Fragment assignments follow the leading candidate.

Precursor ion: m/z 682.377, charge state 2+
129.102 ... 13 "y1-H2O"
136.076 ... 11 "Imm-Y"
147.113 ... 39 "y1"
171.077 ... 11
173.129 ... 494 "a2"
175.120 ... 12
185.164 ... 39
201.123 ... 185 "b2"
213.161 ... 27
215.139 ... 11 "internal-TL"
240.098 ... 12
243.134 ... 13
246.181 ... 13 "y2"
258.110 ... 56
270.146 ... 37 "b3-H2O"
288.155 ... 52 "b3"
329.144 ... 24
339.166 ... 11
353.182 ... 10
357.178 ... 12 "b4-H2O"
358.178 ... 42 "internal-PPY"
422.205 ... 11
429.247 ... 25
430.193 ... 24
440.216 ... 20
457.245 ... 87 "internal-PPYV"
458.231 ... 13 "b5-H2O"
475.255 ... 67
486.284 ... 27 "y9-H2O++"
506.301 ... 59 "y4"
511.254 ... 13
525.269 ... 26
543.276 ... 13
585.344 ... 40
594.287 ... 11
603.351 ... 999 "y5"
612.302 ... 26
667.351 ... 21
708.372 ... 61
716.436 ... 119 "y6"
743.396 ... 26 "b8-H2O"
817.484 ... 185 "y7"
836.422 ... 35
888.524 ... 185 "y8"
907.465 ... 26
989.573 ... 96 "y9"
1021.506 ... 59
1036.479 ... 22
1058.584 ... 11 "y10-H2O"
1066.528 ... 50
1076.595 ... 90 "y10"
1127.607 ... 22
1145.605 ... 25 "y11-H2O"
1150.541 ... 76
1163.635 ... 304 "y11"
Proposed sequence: SISSTATLPPYVK 99%
Modifications: none
Calculated monoisotopic mass: 1362.7395 Da
Intensity explained: 78%
Bonds covered: 10 of 12

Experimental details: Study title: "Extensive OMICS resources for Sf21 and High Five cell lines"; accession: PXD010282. The study covers Spodoptera frugiperda and Trichoplusia ni. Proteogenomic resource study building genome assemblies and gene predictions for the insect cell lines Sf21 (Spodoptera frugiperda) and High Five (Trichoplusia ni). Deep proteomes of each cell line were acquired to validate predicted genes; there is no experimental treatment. The sample: strain: High Five; material: cells; extract: tryptic peptides, high pH reversed-phase prefractionated; method: MaxQuant Andromeda peak list, HCD FTMS. The protein sample was treated with trypsin for digestion. Note that fragments of known charge are reported as if singly charged.